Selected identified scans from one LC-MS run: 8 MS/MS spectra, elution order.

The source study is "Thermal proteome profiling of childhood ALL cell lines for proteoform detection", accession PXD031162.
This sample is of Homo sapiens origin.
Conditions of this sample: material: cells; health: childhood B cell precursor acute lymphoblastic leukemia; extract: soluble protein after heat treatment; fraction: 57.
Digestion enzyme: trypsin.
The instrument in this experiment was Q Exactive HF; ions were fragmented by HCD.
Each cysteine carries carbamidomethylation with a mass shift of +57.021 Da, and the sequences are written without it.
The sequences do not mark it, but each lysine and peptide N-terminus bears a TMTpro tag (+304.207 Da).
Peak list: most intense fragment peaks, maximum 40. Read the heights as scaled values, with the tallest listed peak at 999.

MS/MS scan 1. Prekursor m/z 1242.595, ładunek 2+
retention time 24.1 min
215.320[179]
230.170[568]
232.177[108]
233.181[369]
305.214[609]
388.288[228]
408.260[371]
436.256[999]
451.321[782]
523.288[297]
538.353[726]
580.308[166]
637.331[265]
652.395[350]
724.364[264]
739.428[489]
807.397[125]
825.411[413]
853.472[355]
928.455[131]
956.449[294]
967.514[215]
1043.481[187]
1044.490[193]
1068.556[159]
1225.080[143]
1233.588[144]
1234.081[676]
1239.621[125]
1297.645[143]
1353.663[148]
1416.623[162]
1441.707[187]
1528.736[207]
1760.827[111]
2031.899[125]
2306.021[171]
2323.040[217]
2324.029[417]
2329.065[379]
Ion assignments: 451.321 y1 | 538.353 y2 | 652.395 y3 | 739.428 y4 | 853.472 y5 | 967.514 y6 | 1068.556 y7 | 1239.621 y9 | 1353.663 y11 | 436.256 b1 | 523.288 b2 | 580.308 b3 | 637.331 b4 | 724.364 b5 | 825.411 b6 | 956.449 b7 | 1043.481 b8 | 807.397 b6-H2O | 408.260 a1 | 928.455 a7 | 1233.588 precursor-NH3 2+ | 305.214 whole tag | 1044.490 b8 isotope | 1234.081 precursor-NH3 2+ isotope
Candidate: MSGGSTMSSGGGNTNNSNSK with an M+1 precursor
Match probability: 90%
Other candidates: MSGGSTMSSGGGN(+0.98)TNNSNSK, probability 10%
Either deamidation, or the instrument picked a heavier isotope.
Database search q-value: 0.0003; Protein's organism: Homo sapiens

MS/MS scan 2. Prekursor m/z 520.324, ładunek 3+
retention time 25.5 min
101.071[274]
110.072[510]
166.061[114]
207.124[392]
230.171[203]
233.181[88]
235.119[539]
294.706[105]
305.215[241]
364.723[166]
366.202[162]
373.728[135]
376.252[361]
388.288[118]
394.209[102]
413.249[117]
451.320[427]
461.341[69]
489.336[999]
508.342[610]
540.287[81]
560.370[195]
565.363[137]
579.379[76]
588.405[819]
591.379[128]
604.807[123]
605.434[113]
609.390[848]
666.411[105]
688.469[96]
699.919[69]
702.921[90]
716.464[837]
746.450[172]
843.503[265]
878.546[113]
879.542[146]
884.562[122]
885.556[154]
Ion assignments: 451.320 y1 | 508.342 y2 | 609.390 y3 | 746.450 y4 | 373.728 y4 2+ | 843.503 y5 | 376.252 b1 | 489.336 b2 | 588.405 b3 | 716.464 b4 | 591.379 y3-H2O | 364.723 y4-H2O 2+ | 413.249 y5-H2O 2+ | 461.341 a2 | 688.469 a4 | 207.124 internal PH-CO | 235.119 internal PH | 101.071 immonium Q | 110.072 immonium H | 305.215 whole tag
Candidate: ALVQPHTGK
Match probability: 99%
Other candidates: none in contention
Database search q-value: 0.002; Protein's organism: Homo sapiens

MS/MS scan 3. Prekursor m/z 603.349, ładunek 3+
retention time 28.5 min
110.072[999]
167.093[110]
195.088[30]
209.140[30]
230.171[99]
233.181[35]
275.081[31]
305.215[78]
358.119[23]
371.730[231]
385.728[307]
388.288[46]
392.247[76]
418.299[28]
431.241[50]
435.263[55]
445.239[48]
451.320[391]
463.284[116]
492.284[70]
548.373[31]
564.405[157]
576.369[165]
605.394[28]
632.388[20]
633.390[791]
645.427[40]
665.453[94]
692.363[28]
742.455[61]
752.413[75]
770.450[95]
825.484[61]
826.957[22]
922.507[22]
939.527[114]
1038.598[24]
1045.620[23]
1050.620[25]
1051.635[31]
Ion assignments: 451.320 y1 | 564.405 y2 | 665.453 y3 | 825.484 y4 | 939.527 y5 | 1038.598 y6 | 392.247 b1 | 463.284 b2 | 576.369 b3 | 633.390 b4 | 770.450 b5 | 385.728 b5 2+ | 435.263 b6 2+ | 492.284 b7 2+ | 922.507 y5-NH3 | 548.373 a3 | 605.394 a4 | 742.455 a5 | 167.093 internal GH-CO | 195.088 internal GH | 275.081 internal NC | 110.072 immonium H | 305.215 whole tag
Candidate: SALGHVNCTIK
Match probability: 99%
Other candidates: none in contention
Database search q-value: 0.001; Protein's organism: Homo sapiens

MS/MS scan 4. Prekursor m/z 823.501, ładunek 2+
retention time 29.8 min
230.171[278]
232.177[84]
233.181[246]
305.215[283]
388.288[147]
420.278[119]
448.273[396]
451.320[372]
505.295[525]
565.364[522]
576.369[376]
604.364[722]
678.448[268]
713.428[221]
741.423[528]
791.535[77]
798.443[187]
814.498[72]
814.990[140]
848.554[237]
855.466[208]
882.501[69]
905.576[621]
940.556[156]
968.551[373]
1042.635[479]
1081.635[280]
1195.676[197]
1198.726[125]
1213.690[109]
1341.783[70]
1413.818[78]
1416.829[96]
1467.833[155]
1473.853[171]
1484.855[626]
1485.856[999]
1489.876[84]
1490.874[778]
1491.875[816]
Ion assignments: 451.320 y1 | 565.364 y2 | 678.448 y3 | 791.535 y4 | 848.554 y5 | 905.576 y6 | 1042.635 y7 | 1198.726 y9 | 448.273 b1 | 505.295 b2 | 604.364 b3 | 741.423 b4 | 798.443 b5 | 855.466 b6 | 968.551 b7 | 1081.635 b8 | 1195.676 b9 | 420.278 a1 | 576.369 a3 | 713.428 a4 | 940.556 a7 | 814.498 precursor-H2O 2+ | 814.990 precursor-NH3 2+ | 305.215 whole tag
Candidate: E(+14.02)GVHGGLINK
Match probability: 90%
Other candidates: none in contention
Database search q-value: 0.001; Protein's organism: Homo sapiens

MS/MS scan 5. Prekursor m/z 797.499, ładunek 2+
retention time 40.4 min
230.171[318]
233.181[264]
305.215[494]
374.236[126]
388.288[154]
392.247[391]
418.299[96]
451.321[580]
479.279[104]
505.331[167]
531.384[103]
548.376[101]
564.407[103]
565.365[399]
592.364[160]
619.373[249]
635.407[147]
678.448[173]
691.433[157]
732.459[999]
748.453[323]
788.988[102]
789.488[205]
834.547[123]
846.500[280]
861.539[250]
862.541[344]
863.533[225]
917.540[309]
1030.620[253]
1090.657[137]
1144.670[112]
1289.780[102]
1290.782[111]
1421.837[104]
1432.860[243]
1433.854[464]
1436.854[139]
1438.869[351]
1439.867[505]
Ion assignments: 451.321 y1 | 635.407 y3 | 732.459 y4 | 392.247 b1 | 479.279 b2 | 592.364 b3 | 691.433 b4 | 748.453 b5 | 861.539 b6 | 305.215 whole tag | 862.541 b6 isotope
Candidate: SSLVGLPPSK with an M+1 precursor
Match probability: 99%
Other candidates: none in contention
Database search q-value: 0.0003; Protein's organism: Homo sapiens

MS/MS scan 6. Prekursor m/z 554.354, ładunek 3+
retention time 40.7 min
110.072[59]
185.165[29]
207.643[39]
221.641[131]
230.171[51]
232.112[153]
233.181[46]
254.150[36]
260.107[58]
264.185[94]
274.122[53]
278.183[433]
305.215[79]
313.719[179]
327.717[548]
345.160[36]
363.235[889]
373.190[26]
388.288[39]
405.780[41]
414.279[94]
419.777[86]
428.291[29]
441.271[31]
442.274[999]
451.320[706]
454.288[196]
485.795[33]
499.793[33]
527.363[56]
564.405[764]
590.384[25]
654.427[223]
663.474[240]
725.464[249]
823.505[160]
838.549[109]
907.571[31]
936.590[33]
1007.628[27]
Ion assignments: 451.320 y1 | 564.405 y2 | 663.474 y3 | 823.505 y4 | 936.590 y5 | 1007.628 y6 | 442.274 b1 | 221.641 b1 2+ | 278.183 b2 2+ | 654.427 b3 | 327.717 b3 2+ | 725.464 b4 | 363.235 b4 2+ | 838.549 b5 | 419.777 b5 2+ | 499.793 b6 2+ | 414.279 a1 | 527.363 a2 | 232.112 internal CV-CO | 260.107 internal CV | 274.122 internal LC | 345.160 internal ALC | 373.190 internal LCV | 110.072 immonium H | 305.215 whole tag
Candidate: HIVALCVLK
Match probability: 99%
Other candidates: none in contention
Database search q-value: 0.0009; Protein's organism: Homo sapiens

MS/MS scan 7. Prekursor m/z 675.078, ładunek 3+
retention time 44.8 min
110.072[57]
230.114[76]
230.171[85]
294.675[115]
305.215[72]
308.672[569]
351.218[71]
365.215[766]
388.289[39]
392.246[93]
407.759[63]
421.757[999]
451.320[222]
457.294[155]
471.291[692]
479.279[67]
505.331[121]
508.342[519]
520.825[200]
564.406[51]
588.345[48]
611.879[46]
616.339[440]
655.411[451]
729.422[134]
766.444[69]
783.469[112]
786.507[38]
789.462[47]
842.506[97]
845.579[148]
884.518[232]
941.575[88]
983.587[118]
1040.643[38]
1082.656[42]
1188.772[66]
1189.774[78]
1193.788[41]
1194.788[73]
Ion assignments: 451.320 y1 | 508.342 y2 | 655.411 y3 | 783.469 y4 | 884.518 y5 | 983.587 y6 | 1082.656 y7 | 392.246 b1 | 479.279 b2 | 616.339 b3 | 308.672 b3 2+ | 729.422 b4 | 365.215 b4 2+ | 842.506 b5 | 421.757 b5 2+ | 941.575 b6 | 471.291 b6 2+ | 1040.643 b7 | 520.825 b7 2+ | 766.444 y4-NH3 | 611.879 b9-H2O 2+ | 588.345 a3 | 230.114 internal TQ | 110.072 immonium H | 305.215 whole tag
Candidate: SSHILVVVTQFGK
Match probability: 99%
Other candidates: none in contention
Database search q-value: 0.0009; Protein's organism: Homo sapiens

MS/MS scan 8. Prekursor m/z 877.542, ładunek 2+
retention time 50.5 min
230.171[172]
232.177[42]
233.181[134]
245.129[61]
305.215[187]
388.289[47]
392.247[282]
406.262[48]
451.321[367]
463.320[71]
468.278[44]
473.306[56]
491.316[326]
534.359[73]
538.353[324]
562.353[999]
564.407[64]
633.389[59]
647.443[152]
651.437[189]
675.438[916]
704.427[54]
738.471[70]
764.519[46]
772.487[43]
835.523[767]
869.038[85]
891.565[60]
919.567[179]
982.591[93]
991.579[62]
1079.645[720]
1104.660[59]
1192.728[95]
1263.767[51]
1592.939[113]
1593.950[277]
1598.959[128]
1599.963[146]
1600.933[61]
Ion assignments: 451.321 y1 | 538.353 y2 | 651.437 y3 | 738.471 y4 | 835.523 y5 | 982.591 y6 | 1079.645 y7 | 1192.728 y8 | 1263.767 y9 | 392.247 b1 | 491.316 b2 | 562.353 b3 | 675.438 b4 | 772.487 b5 | 919.567 b6 | 473.306 b2-H2O | 463.320 a2 | 534.359 a3 | 647.443 a4 | 891.565 a6 | 245.129 internal PF | 305.215 whole tag
Candidate: SVALPFPSISK
Match probability: 99%
Other candidates: none in contention
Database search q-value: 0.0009; Protein's organism: Homo sapiens